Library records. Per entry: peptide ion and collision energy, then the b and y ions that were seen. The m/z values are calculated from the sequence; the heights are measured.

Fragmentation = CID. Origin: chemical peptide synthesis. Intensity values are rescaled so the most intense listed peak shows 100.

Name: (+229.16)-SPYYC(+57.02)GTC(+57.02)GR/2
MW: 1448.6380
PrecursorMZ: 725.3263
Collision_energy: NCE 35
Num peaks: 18
317.202 34 b1
392.171 5 y3
414.255 1 b2
493.219 2 y4
518.702 2 y8(2+)
550.240 10 y5
567.229 10 y9(2+)
577.318 13 b3
710.271 31 y6
740.382 14 b4
873.334 15 y7
900.412 10 b5
957.434 6 b6
1036.397 5 y8
1058.481 12 b7
1133.450 100 y9
1218.512 5 b8
1275.534 11 b9

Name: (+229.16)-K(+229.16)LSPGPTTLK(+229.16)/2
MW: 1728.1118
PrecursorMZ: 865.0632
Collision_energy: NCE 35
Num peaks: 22
376.276 36 y1
471.795 2 y7(2+)
489.360 12 y2
570.363 4 b7(2+)
571.853 1 y9(2+)
587.428 61 b1
590.407 12 y3
620.887 5 b8(2+)
677.429 6 b9(2+)
691.455 2 y4
700.512 38 b2
787.544 80 b3
788.508 35 y5
845.529 17 y6
884.597 1 b4
941.618 15 b5
942.582 100 y7
1029.614 39 y8
1139.719 7 b7
1142.698 36 y9
1240.767 8 b8
1353.851 21 b9

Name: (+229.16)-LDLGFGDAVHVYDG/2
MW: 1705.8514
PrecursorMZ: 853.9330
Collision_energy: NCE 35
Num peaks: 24
343.254 7 b1
458.281 4 b2
540.243 1 y10(2+)
568.754 2 y11(2+)
571.365 3 b3
590.257 5 y5
628.387 32 b4
677.372 28 b11(2+)
682.810 5 y13(2+)
689.325 5 y6
758.904 31 b12(2+)
760.362 38 y7
775.455 9 b5
816.417 100 b13(2+)
832.477 49 b6
932.411 3 y9
947.504 5 b7
1018.541 6 b8
1079.479 2 y10
1117.609 16 b9
1136.501 1 y11
1249.585 2 y12
1254.668 1 b10
1364.612 6 y13

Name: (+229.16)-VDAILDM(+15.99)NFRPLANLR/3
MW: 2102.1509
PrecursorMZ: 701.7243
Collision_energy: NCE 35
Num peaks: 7
444.266 29 b2
624.338 57 y10(2+)
628.387 14 b4
683.420 43 y6
830.454 29 y14(2+)
856.498 100 b6
908.485 14 b14(2+)

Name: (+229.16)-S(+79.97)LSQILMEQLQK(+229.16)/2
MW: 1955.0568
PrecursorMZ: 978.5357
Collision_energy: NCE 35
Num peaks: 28
376.276 40 y1
397.169 8 b1
503.284 1 y6(2+)
504.334 29 y2
510.253 2 b2
559.826 1 y7(2+)
597.285 3 b3
616.368 2 y8(2+)
617.418 28 y3
680.397 2 y9(2+)
723.913 3 y10(2+)
725.343 14 b4
745.477 54 y4
780.455 1 y11(2+)
838.427 47 b5
874.520 63 y5
951.511 38 b6
1005.560 72 y6
1082.552 20 b7
1118.644 100 y7
1211.594 22 b8
1231.728 45 y8
1339.653 11 b9
1359.787 22 y9
1446.819 28 y10
1452.737 12 b10
1559.903 24 y11
1580.796 18 b11

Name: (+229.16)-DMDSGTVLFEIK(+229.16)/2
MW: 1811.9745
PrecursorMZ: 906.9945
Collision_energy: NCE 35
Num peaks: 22
345.197 16 b1
376.276 35 y1
476.238 12 b2
489.360 36 y2
591.265 100 b3
618.402 27 y3
678.297 10 b4
735.318 7 b5
765.471 37 y4
836.366 19 b6
878.555 44 y5
935.434 28 b7
977.623 14 y6
1048.518 33 b8
1078.671 6 y7
1135.692 10 y8
1195.587 19 b9
1222.724 83 y9
1324.629 40 b10
1337.751 11 y10
1437.713 23 b11
1468.792 12 y11

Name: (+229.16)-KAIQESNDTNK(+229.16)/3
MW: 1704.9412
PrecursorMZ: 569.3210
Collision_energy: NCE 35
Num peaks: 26
271.697 2 b3(2+)
335.726 10 b4(2+)
376.276 35 y1
400.247 15 b5(2+)
410.722 8 y5(2+)
429.302 11 b2
443.763 27 b6(2+)
454.238 15 y6(2+)
490.319 40 y2
500.785 26 b7(2+)
518.759 13 y7(2+)
542.386 19 b3
558.298 100 b8(2+)
582.788 6 y8(2+)
591.366 27 y3
608.822 69 b9(2+)
639.330 3 y9(2+)
665.844 27 b10(2+)
670.445 11 b4
674.849 6 y10(2+)
706.393 15 y4
799.488 13 b5
820.436 6 y5
886.520 8 b6
907.468 5 y6
1036.511 2 y7

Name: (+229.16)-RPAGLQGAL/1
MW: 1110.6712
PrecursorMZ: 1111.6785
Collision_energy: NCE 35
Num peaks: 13
386.271 53 b1
388.219 2 y4
483.324 3 b2
501.303 1 y5
554.361 7 b3
558.325 2 y6
611.383 11 b4
629.362 6 y7
724.467 24 b5
726.414 100 y8
852.525 30 b6
909.547 31 b7
980.584 64 b8

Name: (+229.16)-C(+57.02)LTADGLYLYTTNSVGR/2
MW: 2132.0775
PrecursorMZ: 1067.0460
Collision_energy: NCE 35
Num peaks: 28
390.201 12 b1
418.241 1 y4
503.285 11 b2
532.284 2 y5
604.333 12 b3
633.331 3 y6
643.841 1 y11(2+)
675.370 8 b4
734.379 9 y7
765.383 6 y14(2+)
790.397 95 b5
847.418 12 b6
897.442 15 y8
960.502 20 b7
1010.527 15 y9
1123.566 18 b8
1173.590 18 y10
1236.650 15 b9
1286.674 4 y11
1343.695 100 y12
1399.713 9 b10
1458.722 12 y13
1500.761 2 b11
1529.759 12 y14
1630.807 11 y15
1715.851 1 b13
1743.891 8 y16
1958.973 2 b16

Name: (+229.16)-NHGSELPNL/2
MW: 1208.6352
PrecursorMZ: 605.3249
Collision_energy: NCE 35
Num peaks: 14
246.145 3 y2
343.198 49 y3
344.213 9 b1
377.688 6 b5(2+)
434.230 16 b6(2+)
456.282 6 y4
481.272 3 b2
482.756 6 b7(2+)
538.294 2 b3
539.778 24 b8(2+)
625.326 1 b4
754.368 11 b5
866.437 6 y8
867.452 100 b6

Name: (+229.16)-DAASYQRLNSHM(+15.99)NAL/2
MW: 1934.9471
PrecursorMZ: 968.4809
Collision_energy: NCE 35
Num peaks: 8
345.197 22 b1
737.367 56 b5
796.386 11 y14(2+)
810.393 22 b12(2+)
867.415 33 b13(2+)
902.934 100 b14(2+)
1248.653 22 b9
1591.765 11 y14

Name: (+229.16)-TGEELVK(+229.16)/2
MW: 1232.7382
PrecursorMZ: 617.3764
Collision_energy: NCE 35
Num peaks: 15
331.218 16 b1
359.239 46 y4(2+)
376.276 100 y1
388.239 7 b2
423.760 7 y5(2+)
452.271 4 y6(2+)
475.344 17 y2
517.282 58 b3
588.428 42 y3
646.325 19 b4
717.471 21 y4
759.409 19 b5
846.513 28 y5
858.477 35 b6
903.535 16 y6

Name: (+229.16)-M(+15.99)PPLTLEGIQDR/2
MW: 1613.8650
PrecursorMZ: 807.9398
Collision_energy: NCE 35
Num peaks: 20
377.206 37 b1
418.204 2 y3
474.258 1 b2
571.311 5 b3
588.310 38 y5
619.841 51 y11(2+)
684.395 3 b4
717.353 5 y6
785.443 19 b5
830.437 4 y7
898.527 4 b6
931.484 9 y8
1027.570 18 b7
1044.568 1 y9
1084.591 3 b8
1141.621 7 y10
1197.675 5 b9
1238.674 100 y11
1325.734 2 b10
1440.761 18 b11